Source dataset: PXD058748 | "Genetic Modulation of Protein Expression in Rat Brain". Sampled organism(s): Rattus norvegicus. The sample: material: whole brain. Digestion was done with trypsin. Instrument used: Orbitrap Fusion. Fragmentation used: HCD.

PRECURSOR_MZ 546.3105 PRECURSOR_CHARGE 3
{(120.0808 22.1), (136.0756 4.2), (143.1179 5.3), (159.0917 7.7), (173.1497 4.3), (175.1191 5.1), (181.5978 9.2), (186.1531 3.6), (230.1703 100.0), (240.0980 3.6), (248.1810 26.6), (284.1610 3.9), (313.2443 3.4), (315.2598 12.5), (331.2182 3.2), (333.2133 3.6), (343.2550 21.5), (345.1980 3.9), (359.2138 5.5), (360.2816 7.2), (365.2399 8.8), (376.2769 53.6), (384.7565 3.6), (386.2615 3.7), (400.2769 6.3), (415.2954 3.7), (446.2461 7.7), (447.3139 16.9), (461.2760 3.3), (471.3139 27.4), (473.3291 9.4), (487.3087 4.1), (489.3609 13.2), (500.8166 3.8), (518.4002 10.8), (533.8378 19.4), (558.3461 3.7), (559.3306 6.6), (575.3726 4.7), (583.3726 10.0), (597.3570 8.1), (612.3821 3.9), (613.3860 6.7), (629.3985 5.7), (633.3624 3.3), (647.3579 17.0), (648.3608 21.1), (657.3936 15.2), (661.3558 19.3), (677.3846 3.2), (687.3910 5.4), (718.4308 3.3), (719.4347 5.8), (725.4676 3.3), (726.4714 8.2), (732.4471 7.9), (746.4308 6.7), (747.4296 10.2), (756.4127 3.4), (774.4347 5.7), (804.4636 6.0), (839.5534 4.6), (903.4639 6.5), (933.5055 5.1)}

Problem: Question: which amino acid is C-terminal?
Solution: K, lysine.

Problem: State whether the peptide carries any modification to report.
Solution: Yes, this peptide carries a TMT 6/10/11-plex tag on the N-terminus, oxidation on M3 and a TMT 6/10/11-plex tag on K10.

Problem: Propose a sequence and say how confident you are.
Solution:
#1 [+229.1629]-LGM[+15.9949]NLMNELK[+229.1629] | 0.99

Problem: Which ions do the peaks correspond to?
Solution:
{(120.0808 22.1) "none", (136.0756 4.2) "none", (143.1179 5.3) "none", (159.0917 7.7) "none", (173.1497 4.3) "none", (175.1191 5.1) "none", (181.5978 9.2) "none", (186.1531 3.6) "none", (230.1703 100.0) "tag ion", (240.0980 3.6) "none", (248.1810 26.6) "none", (284.1610 3.9) "none", (313.2443 3.4) "none", (315.2598 12.5) "a1", (331.2182 3.2) "none", (333.2133 3.6) "none", (343.2550 21.5) "b1", (345.1980 3.9) "none", (359.2138 5.5) "none", (360.2816 7.2) "none", (365.2399 8.8) "none", (376.2769 53.6) "y1", (384.7565 3.6) "none", (386.2615 3.7) "none", (400.2769 6.3) "b2", (415.2954 3.7) "none", (446.2461 7.7) "none", (447.3139 16.9) "none", (461.2760 3.3) "none", (471.3139 27.4) "none", (473.3291 9.4) "none", (487.3087 4.1) "none", (489.3609 13.2) "y2", (500.8166 3.8) "none", (518.4002 10.8) "none", (533.8378 19.4) "none", (558.3461 3.7) "none", (559.3306 6.6) "none", (575.3726 4.7) "none", (583.3726 10.0) "none", (597.3570 8.1) "b4-CH4SO", (612.3821 3.9) "none", (613.3860 6.7) "none", (629.3985 5.7) "none", (633.3624 3.3) "a4", (647.3579 17.0) "none", (648.3608 21.1) "none", (657.3936 15.2) "none", (661.3558 19.3) "b4", (677.3846 3.2) "none", (687.3910 5.4) "none", (718.4308 3.3) "none", (719.4347 5.8) "none", (725.4676 3.3) "none", (726.4714 8.2) "none", (732.4471 7.9) "y4", (746.4308 6.7) "none", (747.4296 10.2) "none", (756.4127 3.4) "none", (774.4347 5.7) "b5", (804.4636 6.0) "none", (839.5534 4.6) "none", (903.4639 6.5) "none", (933.5055 5.1) "none"}

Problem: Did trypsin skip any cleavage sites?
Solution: Zero missed sites.

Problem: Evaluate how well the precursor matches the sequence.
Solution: The mass error is +0.2 ppm, as the calculated m/z is 546.3104.

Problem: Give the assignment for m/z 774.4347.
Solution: For m/z 774.4347, the assignment is b5: the first 5 residues (LGMNL), charge 1+.